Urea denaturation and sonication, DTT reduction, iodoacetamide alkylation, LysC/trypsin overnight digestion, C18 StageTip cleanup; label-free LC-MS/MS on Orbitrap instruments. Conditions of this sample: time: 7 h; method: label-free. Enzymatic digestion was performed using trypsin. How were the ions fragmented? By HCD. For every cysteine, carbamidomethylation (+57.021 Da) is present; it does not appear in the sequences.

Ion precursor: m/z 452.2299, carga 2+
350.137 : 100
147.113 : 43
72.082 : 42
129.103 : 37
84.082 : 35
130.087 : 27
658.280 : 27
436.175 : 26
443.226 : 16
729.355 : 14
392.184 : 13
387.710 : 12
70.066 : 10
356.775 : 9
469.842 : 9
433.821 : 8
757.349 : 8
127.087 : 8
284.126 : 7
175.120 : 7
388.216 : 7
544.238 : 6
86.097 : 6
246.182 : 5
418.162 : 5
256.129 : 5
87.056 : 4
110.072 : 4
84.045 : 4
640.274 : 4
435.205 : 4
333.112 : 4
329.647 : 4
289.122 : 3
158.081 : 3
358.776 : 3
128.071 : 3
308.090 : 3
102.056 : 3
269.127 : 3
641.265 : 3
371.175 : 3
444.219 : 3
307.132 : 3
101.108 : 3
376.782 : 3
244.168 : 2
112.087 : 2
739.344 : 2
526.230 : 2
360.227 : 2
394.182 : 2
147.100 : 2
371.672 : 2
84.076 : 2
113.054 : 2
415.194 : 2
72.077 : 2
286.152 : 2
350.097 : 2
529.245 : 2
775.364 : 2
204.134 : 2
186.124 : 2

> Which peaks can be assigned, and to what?
147.113 = y1 +K; 246.182 = y2 +V; 360.227 = y3 +N; 387.710 = y6(2+) +REE; 286.152 = b2 +ER; 415.194 = b3 +E; 544.238 = b4 +E; 658.280 = b5 +N; 329.647 = b5(2+); 757.349 = b6 +V; 129.103 = y1-H2O; 130.087 = y1-NH3; 269.127 = b2-NH3; 526.230 = b4-H2O; 640.274 = b5-H2O; 739.344 = b6-H2O; 102.056 = a1; 729.355 = a6; 443.226 = precursor-H2O(2+); 72.082 = imm V; 84.045 = imm E-H2O; 84.082 = imm K-NH3; 87.056 = imm N; 101.108 = imm K; 112.087 = imm R-NH3

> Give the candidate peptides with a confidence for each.
EREENVK, near certain

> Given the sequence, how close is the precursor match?
The theoretical value, m/z 452.2302, yields a relative error of -0.6 ppm.